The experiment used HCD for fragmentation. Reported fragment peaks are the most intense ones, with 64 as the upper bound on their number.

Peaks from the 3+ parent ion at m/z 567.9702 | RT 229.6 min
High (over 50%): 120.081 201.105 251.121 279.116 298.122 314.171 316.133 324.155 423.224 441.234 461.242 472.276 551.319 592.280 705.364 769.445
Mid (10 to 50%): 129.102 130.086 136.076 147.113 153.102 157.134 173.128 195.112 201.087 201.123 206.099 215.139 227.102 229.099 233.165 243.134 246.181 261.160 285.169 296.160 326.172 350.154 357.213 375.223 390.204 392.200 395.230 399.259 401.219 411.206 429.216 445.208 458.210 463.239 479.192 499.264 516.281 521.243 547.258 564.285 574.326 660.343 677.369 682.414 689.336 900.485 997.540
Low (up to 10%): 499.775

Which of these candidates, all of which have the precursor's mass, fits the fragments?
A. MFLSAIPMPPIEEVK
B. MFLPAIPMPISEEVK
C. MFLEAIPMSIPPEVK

C fits best. Matching b and y ions: 5 for A, 6 for B and 14 for C.

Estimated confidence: confident
Fragment matches: 120.081 (imm. F); 129.102 (y1-H2O); 130.086 (y1-NH3); 147.113 (y1); 173.128 (SI-CO internal); 195.112 (PP internal); 201.087 (EA internal); 201.105 (PM-CO internal); 201.123 (SI internal); 215.139 (LE-CO internal); 227.102 (PE internal); 229.099 (PM internal); 233.165 (FL-CO internal); 243.134 (LE internal); 246.181 (y2); 251.121 (a2); 261.160 (FL internal); 279.116 (b2); 285.169 (y5++); 296.160 (LEA-H2O internal); 298.122 (PMS-H2O internal); 314.171 (LEA internal); 316.133 (PMS internal); 324.155 (PPE internal); 326.172 (PEV internal); 357.213 (y3-H2O); 375.223 (y3); 390.204 (FLE internal); 392.200 (b3); 395.230 (SIPP internal); 423.224 (PPEV internal); 429.216 (IPMS internal); 461.242 (FLEA internal); 472.276 (y4); 521.243 (b4); 551.319 (y5-H2O); 564.285 (a5); 592.280 (b5); 677.369 (a6); 682.414 (y6); 705.364 (b6); 769.445 (y7); 900.485 (y8); 997.540 (y9)